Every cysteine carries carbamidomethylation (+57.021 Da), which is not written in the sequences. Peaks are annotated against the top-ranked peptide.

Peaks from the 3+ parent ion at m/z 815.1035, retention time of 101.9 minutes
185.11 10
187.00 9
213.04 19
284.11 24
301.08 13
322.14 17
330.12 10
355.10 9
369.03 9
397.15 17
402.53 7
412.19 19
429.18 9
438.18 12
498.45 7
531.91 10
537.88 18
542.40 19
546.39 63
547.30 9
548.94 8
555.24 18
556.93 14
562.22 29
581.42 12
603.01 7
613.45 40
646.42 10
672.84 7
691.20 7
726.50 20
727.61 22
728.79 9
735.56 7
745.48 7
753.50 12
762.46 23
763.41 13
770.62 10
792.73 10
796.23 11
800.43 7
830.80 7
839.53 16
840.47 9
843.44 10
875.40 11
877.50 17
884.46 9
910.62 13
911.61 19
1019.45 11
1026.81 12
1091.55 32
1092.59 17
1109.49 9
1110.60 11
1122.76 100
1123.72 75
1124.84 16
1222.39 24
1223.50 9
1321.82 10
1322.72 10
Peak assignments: 301.08 = y3+ +GPK, 429.18 = y4+ +Q, 542.40 = y5+ +L, 613.45 = y6+ +A, 726.50 = y7+ +I, 839.53 = y8+ +L, 910.62 = y9+ +A, 1122.76 = y11+ +PD, 562.22 = y11++, 322.14 = b3+ +AHL, 762.46 = b7+, 877.50 = b8+ +D, 1109.49 = b10+ +MT, 555.24 = b10++, 1321.82 = b12+ +LV, 412.19 = y4-NH3+, 745.48 = b7-NH3+, 546.39 = b10-H2O++, 1091.55 = b10-H2O+ or b21-H2O++, 763.41 = b7+ isotope, 840.47 = y8+ isotope, 1123.72 = y11+ isotope, 1322.72 = b12+ isotope
Possible sequences:
1. AHLPDDIDMTLVPDALIALQGPK - high, 98%
Formula: C109H179N27O34S
Error: +2.4 ppm
Matched intensity: 55%
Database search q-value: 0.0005
Order taken from the database: A1-L3, P4-I7, M9-T10, L11-V12, P13-D14, G21-K23

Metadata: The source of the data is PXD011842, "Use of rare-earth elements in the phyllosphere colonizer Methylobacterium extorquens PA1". Organism of origin: Methylorubrum extorquens PA1. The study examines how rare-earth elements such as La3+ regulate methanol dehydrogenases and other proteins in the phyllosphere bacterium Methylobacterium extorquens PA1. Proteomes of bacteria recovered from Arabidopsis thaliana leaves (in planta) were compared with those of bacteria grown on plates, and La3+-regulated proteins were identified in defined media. Sample details: strain: PA1; material: bacterial cells. The digesting enzyme was trypsin. Fragmentation: HCD; instrument: Orbitrap Fusion. Low-resolution MS/MS; allow 0.5 m/z on fragment masses.